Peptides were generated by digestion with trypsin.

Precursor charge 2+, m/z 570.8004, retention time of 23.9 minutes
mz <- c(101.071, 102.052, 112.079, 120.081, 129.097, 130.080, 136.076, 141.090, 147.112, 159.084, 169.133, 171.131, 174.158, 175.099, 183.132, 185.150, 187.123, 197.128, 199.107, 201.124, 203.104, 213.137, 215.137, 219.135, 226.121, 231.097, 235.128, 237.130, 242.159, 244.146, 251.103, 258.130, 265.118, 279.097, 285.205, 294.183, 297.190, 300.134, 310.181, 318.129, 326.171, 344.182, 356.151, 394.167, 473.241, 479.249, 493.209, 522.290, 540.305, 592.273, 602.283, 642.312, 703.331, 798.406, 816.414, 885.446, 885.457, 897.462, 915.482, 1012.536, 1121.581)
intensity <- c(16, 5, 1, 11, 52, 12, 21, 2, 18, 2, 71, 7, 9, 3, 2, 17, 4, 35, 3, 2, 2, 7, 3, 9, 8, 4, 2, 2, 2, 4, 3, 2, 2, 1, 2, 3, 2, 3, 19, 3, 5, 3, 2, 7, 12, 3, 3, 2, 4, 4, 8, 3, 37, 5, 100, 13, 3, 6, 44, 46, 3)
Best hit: GAPVLTEYYK
P(correct): 0.99
Other candidates: n/a
Chemical formula: C54H81N11O16; Calculated monoisotopic mass: 1139.5863 Da; Mass error: -0.0 ppm; Share of listed intensity explained: 64%; Backbone bonds with an ion: 7 of 9
Fragment assignments: y6 at 816.41, internal PV-CO at 169.13, y8 at 1012.54, y7 at 915.48, y5 at 703.33, internal PV at 197.13, imm(Y) at 136.08, y1 at 147.11, a2 at 101.07, y3 at 473.24, b3 at 226.12, y4 at 602.28, y6-H2O at 798.41, internal LTE-H2O at 326.17, internal PVLTE at 540.31, internal TE at 231.10, internal LTE at 344.18, internal LT at 215.14, internal TE-CO at 203.10